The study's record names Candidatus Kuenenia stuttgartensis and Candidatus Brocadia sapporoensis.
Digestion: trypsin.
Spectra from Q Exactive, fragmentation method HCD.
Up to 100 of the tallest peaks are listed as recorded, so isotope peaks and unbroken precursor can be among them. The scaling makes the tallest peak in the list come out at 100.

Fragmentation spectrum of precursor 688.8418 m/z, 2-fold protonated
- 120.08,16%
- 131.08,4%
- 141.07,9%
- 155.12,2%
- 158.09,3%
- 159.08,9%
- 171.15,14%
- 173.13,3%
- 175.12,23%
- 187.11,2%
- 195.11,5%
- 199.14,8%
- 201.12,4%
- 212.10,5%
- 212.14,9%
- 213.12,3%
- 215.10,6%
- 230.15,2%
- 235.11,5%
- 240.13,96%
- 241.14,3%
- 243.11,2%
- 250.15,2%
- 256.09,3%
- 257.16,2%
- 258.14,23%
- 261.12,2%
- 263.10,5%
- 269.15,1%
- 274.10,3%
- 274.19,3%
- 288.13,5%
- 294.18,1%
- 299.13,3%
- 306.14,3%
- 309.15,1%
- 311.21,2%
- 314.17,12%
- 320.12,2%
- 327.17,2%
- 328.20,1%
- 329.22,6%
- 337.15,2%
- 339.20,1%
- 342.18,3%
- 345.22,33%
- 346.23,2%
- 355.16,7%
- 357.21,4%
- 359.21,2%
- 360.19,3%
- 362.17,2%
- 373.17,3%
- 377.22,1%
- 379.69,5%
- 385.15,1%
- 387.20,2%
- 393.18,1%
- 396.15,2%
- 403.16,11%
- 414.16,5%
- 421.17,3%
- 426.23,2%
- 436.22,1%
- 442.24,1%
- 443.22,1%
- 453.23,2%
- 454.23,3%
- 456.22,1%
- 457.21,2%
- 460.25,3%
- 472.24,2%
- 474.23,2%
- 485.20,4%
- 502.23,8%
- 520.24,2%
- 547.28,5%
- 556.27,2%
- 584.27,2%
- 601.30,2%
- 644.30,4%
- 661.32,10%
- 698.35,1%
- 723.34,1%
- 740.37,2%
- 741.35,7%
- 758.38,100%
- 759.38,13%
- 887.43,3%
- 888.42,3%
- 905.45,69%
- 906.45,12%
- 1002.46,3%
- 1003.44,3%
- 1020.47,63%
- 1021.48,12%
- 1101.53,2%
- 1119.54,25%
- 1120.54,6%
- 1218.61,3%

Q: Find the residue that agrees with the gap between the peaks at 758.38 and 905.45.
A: The residue mass of phenylalanine (F) is 147.07, which matches the gap of 147.07.

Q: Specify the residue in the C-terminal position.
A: Arginine, R.

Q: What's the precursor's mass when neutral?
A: 1375.669 Da, i.e. (m/z − 1.00728) × 2.

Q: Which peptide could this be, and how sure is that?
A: GTVVDFPNSDAVR (confidence 0.99)

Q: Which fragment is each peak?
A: y_1 (175.12); y_2 (274.19); y_3 (345.22); y_4 (460.25); y_5 (547.28); y_6 (661.32); y_7 (758.38); y_7++ (379.69); y_8 (905.45); y_8++ (453.23); y_9 (1020.47); y_10 (1119.54); y_11 (1218.61); b_2 (159.08); b_3 (258.14); b_4 (357.21); b_5 (472.24); y_1-NH3 (158.09); y_2-NH3 (257.16); y_3-NH3 (328.20); y_4-H2O (442.24); y_4-NH3 (443.22); y_6-NH3 (644.30); y_7-H2O (740.37); y_7-NH3 (741.35); y_8-H2O (887.43); y_8-NH3 (888.42); y_9-H2O (1002.46); y_9-NH3 (1003.44); y_9-NH3++ (502.23); y_10-H2O (1101.53); b_2-H2O (141.07); b_3-H2O (240.13); b_4-H2O (339.20); b_5-H2O (454.23); b_6-H2O (601.30); b_7-H2O (698.35); a_2 (131.08); a_3 (230.15); a_4 (329.22); internal VV-CO (171.15); internal TV-CO (173.13); internal VD-CO (187.11); internal VV (199.14); internal TV (201.12); internal PN (212.10); internal VD (215.10); internal DF-CO (235.11); internal SDA-H2O (256.09); internal DF (263.10); internal SDA (274.10); internal PNS (299.13); internal VVD (314.17); internal VDF (362.17); internal SDAV (373.17); internal PNSD (414.16); internal PNSDA (485.20); internal PNSDAV (584.27); imm F (120.08); b_3-H2O iso1 (241.14); y_3 iso1 (346.23); y_7 iso1 (759.38); y_8 iso1 (906.45); y_9 iso1 (1021.48); y_10 iso1 (1120.54)

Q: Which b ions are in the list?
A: b2, b3, b4 and b5.